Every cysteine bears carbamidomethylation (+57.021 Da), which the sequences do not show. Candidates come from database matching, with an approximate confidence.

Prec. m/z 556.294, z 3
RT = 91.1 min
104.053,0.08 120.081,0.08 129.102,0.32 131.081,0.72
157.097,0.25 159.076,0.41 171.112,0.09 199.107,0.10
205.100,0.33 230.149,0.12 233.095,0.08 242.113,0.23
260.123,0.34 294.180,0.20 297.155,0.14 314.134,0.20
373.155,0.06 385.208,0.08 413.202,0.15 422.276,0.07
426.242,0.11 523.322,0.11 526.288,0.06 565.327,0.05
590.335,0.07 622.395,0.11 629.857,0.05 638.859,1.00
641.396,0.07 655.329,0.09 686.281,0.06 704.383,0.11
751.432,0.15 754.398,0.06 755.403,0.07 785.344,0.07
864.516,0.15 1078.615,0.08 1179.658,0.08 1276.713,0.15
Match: SATMPTDVLEVTKKF
Certainty: 99%
Modifications: none
Molecular formula: C74H123N17O24S
Monoisotopic mass: 1665.8648 Da
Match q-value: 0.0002
Protein: Eukaryotic initiation factor 4A-II (EIF4A2, Q14240)
Precursor neutral mass: 1665.860 Da
Stretches of unproven order: S1-A2, D7-V8, K14-F15
Fragment assignments:
| m/z | ion |
|---|---|
| 104.05 | immonium M |
| 120.08 | immonium F |
| 131.08 | a2 |
| 159.08 | b2 |
| 171.11 | int. PT-CO |
| 199.11 | int. PT |
| 205.10 | int. TM-CO |
| 230.15 | int. TK |
| 233.10 | int. TM |
| 242.11 | b3-H2O |
| 260.12 | b3 |
| 294.18 | y2 |
| 314.13 | int. PTD |
| 373.16 | b4-H2O |
| 413.20 | int. PTDV |
| 422.28 | y3 |
| 523.32 | y4 |
| 526.29 | int. PTDVL |
| 590.34 | y10(2+) |
| 622.40 | y5 |
| 629.86 | y11-H2O(2+) |
| 638.86 | y11(2+) |
| 655.33 | int. PTDVLE |
| 686.28 | b7-H2O |
| 704.38 | y12(2+) |
| 751.43 | y6 |
| 785.34 | b8-H2O |
| 864.52 | y7 |
| 1078.62 | y9 |
| 1179.66 | y10 |
| 1276.71 | y11 |

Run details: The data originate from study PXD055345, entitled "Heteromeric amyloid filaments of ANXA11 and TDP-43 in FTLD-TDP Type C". This sample is of Homo sapiens origin. Recorded for this sample: material: prefrontal cortex, sarkosyl-insoluble filament extract; clinical group: FTLD-TDP type C; extract: sarkosyl-insoluble, chymotrypsin digest; fraction: 1. Protein digestion was performed with chymotrypsin. The instrument was Q Exactive Plus, and the fragmentation method was HCD.